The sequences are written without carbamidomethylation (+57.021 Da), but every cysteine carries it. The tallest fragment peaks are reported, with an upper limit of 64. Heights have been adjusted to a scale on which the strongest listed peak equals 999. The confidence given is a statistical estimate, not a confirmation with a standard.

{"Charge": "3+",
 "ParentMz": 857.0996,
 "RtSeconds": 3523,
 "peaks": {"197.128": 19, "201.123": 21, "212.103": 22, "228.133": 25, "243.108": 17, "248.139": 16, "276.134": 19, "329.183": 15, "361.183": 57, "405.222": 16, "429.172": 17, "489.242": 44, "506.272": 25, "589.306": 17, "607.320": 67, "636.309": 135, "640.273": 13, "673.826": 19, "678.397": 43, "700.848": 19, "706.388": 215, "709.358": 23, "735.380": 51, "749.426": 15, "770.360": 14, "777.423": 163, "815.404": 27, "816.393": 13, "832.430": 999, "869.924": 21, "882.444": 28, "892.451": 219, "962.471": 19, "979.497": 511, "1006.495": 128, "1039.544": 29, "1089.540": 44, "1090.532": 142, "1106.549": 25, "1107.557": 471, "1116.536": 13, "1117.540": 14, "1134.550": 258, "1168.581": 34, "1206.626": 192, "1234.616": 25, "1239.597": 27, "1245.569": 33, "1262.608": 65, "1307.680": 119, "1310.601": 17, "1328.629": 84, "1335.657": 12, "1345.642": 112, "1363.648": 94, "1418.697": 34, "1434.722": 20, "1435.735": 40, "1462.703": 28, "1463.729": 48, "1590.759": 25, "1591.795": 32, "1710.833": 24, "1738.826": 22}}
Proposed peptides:
1) RTFTTVADNQQTVQFPVFQGER	very high
Theoretical neutral mass: 2568.2721 Da
Precursor error: +1.9 ppm
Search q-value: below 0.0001
Protein match: non-chaperonin molecular chaperone ATPase (SMACR_04972, A0A8S8ZGD3)
Observed mass: 2568.277 Da
Stretches of unproven order: R1-F3, G20-R22
Ion assignments: 361.183 [y3]; 489.242 [y4]; 636.309 [y5]; 735.380 [y6]; 832.430 [y7]; 979.497 [y8]; 1107.557 [y9]; 1206.626 [y10]; 1307.680 [y11]; 1435.735 [y12]; 405.222 [b3]; 506.272 [b4]; 607.320 [b5]; 706.388 [b6]; 777.423 [b7]; 892.451 [b8]; 1006.495 [b9]; 1134.550 [b10]; 1262.608 [b11]; 1363.648 [b12]; 815.404 [y7-NH3]; 962.471 [y8-NH3]; 1089.540 [y9-H2O]; 1090.532 [y9-NH3]; 1418.697 [y12-NH3]; 709.358 [y12-H2O 2+]; 589.306 [b5-H2O]; 1116.536 [b10-H2O]; 1345.642 [b12-H2O]; 673.826 [b12-NH3 2+]; 678.397 [a6]; 749.426 [a7]; 1234.616 [a11]; 1335.657 [a12]; 197.128 [internal PV]; 201.123 [internal TV]; 228.133 [internal VQ]; 243.108 [internal NQ]; 248.139 [internal QF-CO]; 276.134 [internal QF]; 329.183 [internal QTV]; 429.172 [internal ADNQ]; 1117.540 [b10-H2O isotope]

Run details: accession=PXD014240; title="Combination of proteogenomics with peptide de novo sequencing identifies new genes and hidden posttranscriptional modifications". Species of origin: Sordaria macrospora. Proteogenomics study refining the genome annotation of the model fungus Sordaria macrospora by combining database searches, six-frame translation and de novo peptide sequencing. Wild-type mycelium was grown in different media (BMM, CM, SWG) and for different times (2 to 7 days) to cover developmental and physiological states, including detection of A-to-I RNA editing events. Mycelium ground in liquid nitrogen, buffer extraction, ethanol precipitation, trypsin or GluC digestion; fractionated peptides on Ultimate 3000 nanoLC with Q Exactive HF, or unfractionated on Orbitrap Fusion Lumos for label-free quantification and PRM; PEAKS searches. Sample conditions: strain: R19027 (wild type); genotype: wild type; genome: PRJNA391581; material: mycelium; time: 7 days; medium: BMM liquid medium; method: trypsin digestion, pH 8. Proteins were subjected to digestion with trypsin.